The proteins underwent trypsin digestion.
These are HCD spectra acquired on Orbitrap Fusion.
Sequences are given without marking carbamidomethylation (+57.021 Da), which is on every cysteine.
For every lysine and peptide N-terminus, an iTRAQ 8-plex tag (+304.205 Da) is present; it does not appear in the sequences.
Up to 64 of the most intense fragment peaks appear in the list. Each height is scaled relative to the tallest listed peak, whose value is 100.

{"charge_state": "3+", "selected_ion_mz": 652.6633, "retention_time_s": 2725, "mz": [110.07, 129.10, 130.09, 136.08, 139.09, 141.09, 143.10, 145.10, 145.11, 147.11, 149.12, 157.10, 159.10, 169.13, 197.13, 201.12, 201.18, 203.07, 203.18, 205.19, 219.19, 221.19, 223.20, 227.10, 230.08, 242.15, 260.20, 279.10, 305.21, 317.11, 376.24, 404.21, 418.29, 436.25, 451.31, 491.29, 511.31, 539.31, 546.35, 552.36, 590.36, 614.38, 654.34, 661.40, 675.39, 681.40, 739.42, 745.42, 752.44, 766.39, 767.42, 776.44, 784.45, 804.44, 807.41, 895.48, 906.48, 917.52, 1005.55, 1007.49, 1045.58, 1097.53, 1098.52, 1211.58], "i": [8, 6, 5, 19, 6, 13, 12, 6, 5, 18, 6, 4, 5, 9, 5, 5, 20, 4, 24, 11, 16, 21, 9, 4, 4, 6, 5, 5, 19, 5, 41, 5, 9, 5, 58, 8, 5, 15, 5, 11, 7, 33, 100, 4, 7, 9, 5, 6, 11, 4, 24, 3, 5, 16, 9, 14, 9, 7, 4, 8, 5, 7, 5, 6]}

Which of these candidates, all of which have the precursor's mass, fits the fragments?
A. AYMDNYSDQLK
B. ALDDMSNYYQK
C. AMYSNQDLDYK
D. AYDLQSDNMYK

It's D: AYDLQSDNMYK. Matched b and y ions per candidate: 3 for A, 2 for B, 3 for C and 10 for D.

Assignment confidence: very high
Matched peaks:
136.08 Imm-Y
203.07 internal-SD
230.08 internal-DN
242.15 internal-LQ
279.10 internal-YD
317.11 internal-SDN
376.24 b1
451.31 y1
511.31 a2
539.31 b2
614.38 y2
654.34 b3
739.42 a4
745.42 y3
767.42 b4
895.48 b5
1097.53 b7
1211.58 b8